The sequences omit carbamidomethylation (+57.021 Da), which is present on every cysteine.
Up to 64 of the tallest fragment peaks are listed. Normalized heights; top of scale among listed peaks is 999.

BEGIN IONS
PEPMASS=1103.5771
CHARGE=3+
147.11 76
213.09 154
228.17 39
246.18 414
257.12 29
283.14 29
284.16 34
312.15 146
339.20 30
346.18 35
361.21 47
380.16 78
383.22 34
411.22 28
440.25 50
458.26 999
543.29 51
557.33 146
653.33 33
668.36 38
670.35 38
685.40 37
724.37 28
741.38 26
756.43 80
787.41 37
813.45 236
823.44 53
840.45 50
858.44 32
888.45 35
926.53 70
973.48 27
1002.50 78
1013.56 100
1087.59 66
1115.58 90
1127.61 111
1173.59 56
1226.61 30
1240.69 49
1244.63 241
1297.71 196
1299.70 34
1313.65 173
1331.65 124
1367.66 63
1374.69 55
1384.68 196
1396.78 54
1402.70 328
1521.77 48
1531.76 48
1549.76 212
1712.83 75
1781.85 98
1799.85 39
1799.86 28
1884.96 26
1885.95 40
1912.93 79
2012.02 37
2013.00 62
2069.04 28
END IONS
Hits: {"ASLDRPFTNLESAFYSIVGLNSLGAQVPDVK": "99%"}
Modifications: none | Molecular formula: C149H234N38O47 | Theoretical neutral mass: 3307.7089 Da | Explained intensity: 87% | Neutral mass: 3307.709 Da | Stretches of unproven order: A1-R5, P6-F7, A25-Q26
Assigned peaks:
mz,ion
458.26,y4
246.18,y2
1402.70,b13
1244.63,b11
813.45,y8
1549.76,b14
1297.71,y13
1384.68,b13-H2O
1313.65,b12-H2O
213.09,PD internal
557.33,y5
312.15,VPD internal
1331.65,b12
1127.61,y11
1013.56,y10
1781.85,b16-H2O
1115.58,b10
756.43,y7
1912.93,b17
1002.50,b9
147.11,y1
1712.83,b15
926.53,y9
1087.59,a10
1374.69,a13
1396.78,y14
543.29,b5
440.25,y4-H2O
1240.69,y12
1521.77,a14
1531.76,b14-H2O
361.21,y3
1885.95,a17 13C
228.17,y2-H2O
668.36,y6-NH3
2012.02,b18
787.41,b7
346.18,PFT internal
888.45,b8
1226.61,b11-H2O
257.12,GAQ internal
2069.04,b19
1799.86,b16
411.22,VPDV internal
1884.96,a17

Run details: Taxon: Cricetulus griseus. The peptides come from proteins digested with trypsin. Instrument of acquisition: Q Exactive HF. Note that fragments of known charge are reported as if singly charged.